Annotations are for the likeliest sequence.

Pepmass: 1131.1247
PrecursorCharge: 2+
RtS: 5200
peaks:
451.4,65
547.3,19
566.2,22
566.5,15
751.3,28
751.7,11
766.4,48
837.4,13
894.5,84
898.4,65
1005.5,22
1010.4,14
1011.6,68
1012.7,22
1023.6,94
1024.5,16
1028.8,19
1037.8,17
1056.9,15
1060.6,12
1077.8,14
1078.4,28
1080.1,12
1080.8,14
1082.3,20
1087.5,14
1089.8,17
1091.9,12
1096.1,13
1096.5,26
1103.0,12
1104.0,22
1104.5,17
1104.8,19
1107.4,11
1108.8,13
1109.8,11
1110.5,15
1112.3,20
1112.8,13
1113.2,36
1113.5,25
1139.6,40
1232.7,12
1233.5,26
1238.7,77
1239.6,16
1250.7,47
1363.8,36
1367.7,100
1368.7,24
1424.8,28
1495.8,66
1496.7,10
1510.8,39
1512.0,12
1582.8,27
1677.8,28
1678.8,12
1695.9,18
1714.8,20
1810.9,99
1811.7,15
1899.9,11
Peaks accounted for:
ion	m/z
y1	451.4
y4	766.4
y5	837.4
y6	894.5
y7	1023.6
y9	1250.7
y10	1363.8
y11	1510.8
y15	1899.9
b3	547.3
b5	751.3
b6	898.4
b7	1011.6
b8	1139.6
b9	1238.7
b10	1367.7
b11	1424.8
b12	1495.8
b13	1582.8
b14	1695.9
b15	1810.9
y7-H2O	1005.5
y9-H2O	1232.7
b14-H2O	1677.8
b7 M+1	1012.7
y7 M+1	1024.5
b9 M+1	1239.6
b10 M+1	1368.7
b12 M+1	1496.7
y11 M+1	1512.0
b14-H2O M+1	1678.8
Best match: [TMTpro]-GGQGFFLQVEGASIDK[TMTpro], probability 99%
Mods: a TMTpro tag on the N-terminus and a TMTpro tag on K16
Chemical formula: C90[13C]14H163N21[15N]4O30
Explained intensity: 69%
Bonds covered: 13 of 15
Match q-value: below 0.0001
Protein: Alkaline phosphatase (KY5_4199c, A0A291QCJ4)
Protein positions: 324-339
Protein's organism: Streptomyces formicae
Neutral mass: 2260.235 Da
Residues the ladder does not order: G2-Q3, G4-F5

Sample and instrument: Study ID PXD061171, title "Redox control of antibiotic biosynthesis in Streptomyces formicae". Origin (species): Streptomyces formicae. Conditions of this sample: material: whole-cell biomass; medium: SFM agar; time: 5 days growth. Enzyme: trypsin. Measured on Orbitrap Eclipse (CID). Fragment tolerance: 0.5 m/z.